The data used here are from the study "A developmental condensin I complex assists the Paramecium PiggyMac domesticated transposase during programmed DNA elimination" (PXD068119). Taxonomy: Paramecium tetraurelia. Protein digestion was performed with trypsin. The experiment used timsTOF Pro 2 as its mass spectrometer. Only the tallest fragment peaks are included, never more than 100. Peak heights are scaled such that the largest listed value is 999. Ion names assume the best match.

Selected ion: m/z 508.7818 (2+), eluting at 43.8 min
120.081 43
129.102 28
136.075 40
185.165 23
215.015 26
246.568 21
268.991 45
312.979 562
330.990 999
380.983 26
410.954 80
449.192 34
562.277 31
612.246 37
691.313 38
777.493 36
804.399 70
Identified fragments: y(3) +C(cam)NR at 449.192 | y(4) +L at 562.277 | y(5) +E at 691.313 | y(6) +I at 804.399 | a(2) at 185.165
Sequences that fit:
* VLIELC(cam)NR, probability 90%
Modifications: carbamidomethylation on C6
Elemental formula: C43H77N13O13S
Error: +0.6 ppm
Intensity explained: 9%
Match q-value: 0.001
Protein match: RAP domain-containing protein (GSPATT00015433001, A0DBY9)
Protein positions: 316-323